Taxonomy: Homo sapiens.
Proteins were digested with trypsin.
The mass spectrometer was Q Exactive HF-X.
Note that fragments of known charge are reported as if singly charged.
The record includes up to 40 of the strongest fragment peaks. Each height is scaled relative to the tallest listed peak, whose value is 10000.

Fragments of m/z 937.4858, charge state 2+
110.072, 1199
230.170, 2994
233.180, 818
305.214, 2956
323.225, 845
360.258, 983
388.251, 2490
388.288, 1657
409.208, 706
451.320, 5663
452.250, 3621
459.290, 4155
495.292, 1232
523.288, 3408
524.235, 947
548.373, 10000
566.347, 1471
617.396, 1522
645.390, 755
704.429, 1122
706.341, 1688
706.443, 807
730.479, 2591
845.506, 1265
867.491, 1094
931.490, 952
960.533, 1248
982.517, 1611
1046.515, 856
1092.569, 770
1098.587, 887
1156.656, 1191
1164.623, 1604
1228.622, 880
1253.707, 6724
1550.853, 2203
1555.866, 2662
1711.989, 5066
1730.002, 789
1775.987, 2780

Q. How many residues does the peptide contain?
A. It has 11 residues.

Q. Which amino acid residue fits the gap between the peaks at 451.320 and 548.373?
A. Observed 97.053, residue mass 97.053, matched to proline (P).

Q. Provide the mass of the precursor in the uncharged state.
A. First m/z − 1.00728, then × 2: 1872.957 Da.

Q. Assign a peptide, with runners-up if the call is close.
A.
1) [TMTpro]-M[Oxidation]APPVDDLS[Phospho]PK[TMTpro] (99%)

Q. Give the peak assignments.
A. intact tag 305.214, internal-PPVD 409.208, y1 451.320, b1 452.250, b2-CH4SO 459.290, a2 495.292, b2 523.288, internal-PPVDD 524.235, y2 548.373, y3-H3PO4 617.396, y4-H3PO4 730.479, y5-H3PO4 845.506, b6-CH4SO 867.491, b6 931.490, y6-H3PO4 960.533, b7-CH4SO 982.517, b7 1046.515, y8-H3PO4 1156.656, b9-H3PO4 1228.622, y9-H3PO4 1253.707